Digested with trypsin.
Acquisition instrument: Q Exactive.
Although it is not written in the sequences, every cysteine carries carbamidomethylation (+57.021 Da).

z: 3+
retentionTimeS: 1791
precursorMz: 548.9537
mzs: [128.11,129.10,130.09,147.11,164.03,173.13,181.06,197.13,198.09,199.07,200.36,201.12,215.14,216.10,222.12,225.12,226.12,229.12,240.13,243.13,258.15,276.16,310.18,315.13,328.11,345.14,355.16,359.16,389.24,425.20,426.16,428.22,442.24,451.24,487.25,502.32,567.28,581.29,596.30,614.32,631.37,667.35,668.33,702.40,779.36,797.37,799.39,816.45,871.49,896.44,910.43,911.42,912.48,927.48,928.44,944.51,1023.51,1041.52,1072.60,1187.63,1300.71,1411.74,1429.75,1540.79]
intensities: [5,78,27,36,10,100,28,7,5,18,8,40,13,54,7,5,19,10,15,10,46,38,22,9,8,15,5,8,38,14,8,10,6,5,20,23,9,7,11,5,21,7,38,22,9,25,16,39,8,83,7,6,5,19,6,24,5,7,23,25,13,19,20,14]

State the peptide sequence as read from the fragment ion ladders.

For precursor m/z 548.9537 and charge 3+: neutral mass 1643.839 Da.

From the C-terminus, the y series, with water plus one proton (19.018) as its origin:
y1 147.11: +128.09 = K
y2 276.16: +129.05 = E
y3 389.24: +113.08 = L/I
y4 502.32: +113.08 = L/I
y5 631.37: +129.05 = E
y6 702.40: +71.03 = A
y7 816.45: +114.05 = N
y8 944.51: +128.06 = Q
y9 1072.60: +128.09 = K
y10 1187.63: +115.03 = D
y11 1300.71: +113.08 = L/I
y12 1429.75: +129.04 = E
How far from the last y ion to MH+? 215.10 = a gap consistent with N + T, or Q + S

b ions: N-terminus first, starting mass one proton (1.007):
b2 216.10: +215.09 = a gap consistent with N + T, or Q + S
b3 345.14: +129.04 = E

These steps get as far as [215.09 Da]ELDKQNAELLEK, leaving the gaps open. I and L are not distinguished.

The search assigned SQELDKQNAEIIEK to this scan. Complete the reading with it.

SQ weighs 215.091, for the gap of 215.09.
Whole peptide: calculated 1643.837 Da, measured 1643.839.

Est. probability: 0.99
Fragment matches:
129.10	y1-18
216.10	b2
258.15	y2-18
816.45	y7
276.16	y2
389.24	y3
147.11	y1
130.09	y1-17
1187.63	y10
944.51	y8
502.32	y4
1072.60	y9
702.40	y6
631.37	y5
1429.75	y12
927.48	y8-17
1411.74	y12-18
199.07	b2-17
345.14	b3
1540.79	y13-17
1300.71	y11
215.14	internal EL-28
243.13	internal EL
229.12	internal LD
428.22	internal NAEI
315.13	internal NAE
328.11	b3-17
442.24	internal KQNA
225.12	internal EL-18
198.09	b2-18
Another precursor seems to contribute: TVVESGVDYK [z=2] - b2 201.12, y2 310.18, y3 425.20, y5 581.29, y6 668.33, y7 797.37, y8 896.44